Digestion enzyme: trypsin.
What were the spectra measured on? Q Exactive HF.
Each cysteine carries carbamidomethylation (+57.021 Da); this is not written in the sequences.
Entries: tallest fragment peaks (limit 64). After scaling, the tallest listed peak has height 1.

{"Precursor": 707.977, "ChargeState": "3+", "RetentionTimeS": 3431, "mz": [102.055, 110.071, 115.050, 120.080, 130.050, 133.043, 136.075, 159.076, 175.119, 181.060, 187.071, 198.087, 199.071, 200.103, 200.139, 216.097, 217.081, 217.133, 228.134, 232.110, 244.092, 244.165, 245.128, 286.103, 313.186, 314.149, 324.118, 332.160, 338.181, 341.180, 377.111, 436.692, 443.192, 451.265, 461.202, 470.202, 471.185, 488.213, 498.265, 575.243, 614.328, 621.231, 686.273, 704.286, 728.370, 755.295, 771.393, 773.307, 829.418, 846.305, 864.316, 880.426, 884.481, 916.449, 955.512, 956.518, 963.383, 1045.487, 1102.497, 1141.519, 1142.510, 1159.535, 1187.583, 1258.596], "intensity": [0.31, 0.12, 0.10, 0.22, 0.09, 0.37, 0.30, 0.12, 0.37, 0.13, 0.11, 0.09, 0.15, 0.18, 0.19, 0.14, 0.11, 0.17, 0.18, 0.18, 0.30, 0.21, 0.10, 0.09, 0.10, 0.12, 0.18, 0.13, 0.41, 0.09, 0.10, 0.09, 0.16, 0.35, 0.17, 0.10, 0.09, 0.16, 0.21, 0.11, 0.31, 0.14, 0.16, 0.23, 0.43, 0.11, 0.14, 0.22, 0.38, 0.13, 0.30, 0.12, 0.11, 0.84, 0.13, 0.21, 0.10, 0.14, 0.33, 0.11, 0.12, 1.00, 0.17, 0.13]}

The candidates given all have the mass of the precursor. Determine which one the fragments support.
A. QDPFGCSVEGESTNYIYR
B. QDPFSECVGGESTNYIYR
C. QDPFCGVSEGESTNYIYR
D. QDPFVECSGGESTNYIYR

Candidate B, QDPFSECVGGESTNYIYR. Matches among the b and y ions: 11 for A, 16 for B, 11 for C and 13 for D.

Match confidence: near certain
Assignments: 102.055 is immonium E, 115.050 is internal-GG, 120.080 is immonium F, 133.043 is immonium C(cam), 136.075 is immonium Y, 159.076 is internal-GE-CO, 175.119 is y1, 187.071 is internal-GE, 199.071 is internal-SE-H2O, 216.097 is a2, 217.081 is internal-SE, 217.133 is internal-PF-CO, 244.092 is b2, 245.128 is internal-PF, 314.149 is internal-PFS-H2O, 324.118 is b3-NH3, 332.160 is internal-PFS, 338.181 is y2, 377.111 is internal-SEC, 451.265 is y3, 461.202 is internal-PFSE, 470.202 is b4-H2O, 471.185 is b4-NH3, 488.213 is b4, 575.243 is b5, 614.328 is y4, 621.231 is internal-PFSEC, 686.273 is b6-H2O, 704.286 is b6, 728.370 is y5, 829.418 is y6, 846.305 is b7-H2O, 864.316 is b7, 916.449 is y7, 963.383 is b8, 1045.487 is y8, 1141.519 is y10-H2O, 1142.510 is y10-NH3, 1159.535 is y10, 1258.596 is y11